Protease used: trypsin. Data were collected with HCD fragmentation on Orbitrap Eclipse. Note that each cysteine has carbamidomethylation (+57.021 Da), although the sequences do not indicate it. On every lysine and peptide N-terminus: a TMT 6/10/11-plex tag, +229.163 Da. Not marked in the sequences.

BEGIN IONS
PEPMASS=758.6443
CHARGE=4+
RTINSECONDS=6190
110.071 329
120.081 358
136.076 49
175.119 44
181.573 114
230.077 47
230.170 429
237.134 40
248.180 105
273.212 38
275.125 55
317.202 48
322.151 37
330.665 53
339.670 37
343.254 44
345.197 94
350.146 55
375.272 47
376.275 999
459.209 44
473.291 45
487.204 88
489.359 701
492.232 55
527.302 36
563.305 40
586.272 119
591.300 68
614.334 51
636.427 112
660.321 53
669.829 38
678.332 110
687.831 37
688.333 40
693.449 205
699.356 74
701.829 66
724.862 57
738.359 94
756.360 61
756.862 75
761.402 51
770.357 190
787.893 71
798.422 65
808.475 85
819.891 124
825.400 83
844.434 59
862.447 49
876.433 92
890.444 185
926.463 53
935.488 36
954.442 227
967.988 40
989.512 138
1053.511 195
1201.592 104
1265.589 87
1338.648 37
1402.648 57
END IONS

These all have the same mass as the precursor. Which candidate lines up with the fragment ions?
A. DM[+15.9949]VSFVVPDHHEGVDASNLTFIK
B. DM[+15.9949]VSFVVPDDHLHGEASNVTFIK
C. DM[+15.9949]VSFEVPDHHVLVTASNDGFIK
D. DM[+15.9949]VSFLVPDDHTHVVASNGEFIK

C, sequence DM[+15.9949]VSFEVPDHHVLVTASNDGFIK. Ion matches (b and y): 9 for A, 8 for B, 18 for C and 10 for D.

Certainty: very strong, 99%
Fragment matches: 110.071: H immonium | 120.081: F immonium | 230.077: internal ND | 230.170: cleaved tag | 237.134: internal HV | 275.125: internal HH | 317.202: a1 | 345.197: b1 | 350.146: internal PDH | 376.275: y1 | 487.204: internal PDHH | 489.359: y2 | 492.232: b2 | 527.302: b3-CH4SO | 563.305: a3 | 586.272: internal PDHHV | 591.300: b3 | 614.334: b4-CH4SO | 636.427: y3 | 660.321: b4-H2O | 678.332: b4 | 693.449: y4 | 699.356: internal PDHHVL | 701.829: b10++ | 761.402: b5-CH4SO | 770.357: b11++ | 808.475: y5 | 819.891: b12++ | 825.400: b5 | 876.433: b13++ | 890.444: b6-CH4SO | 954.442: b6 | 989.512: b7-CH4SO | 1053.511: b7 | 1201.592: b9-CH4SO | 1265.589: b9 | 1338.648: b10-CH4SO | 1402.648: b10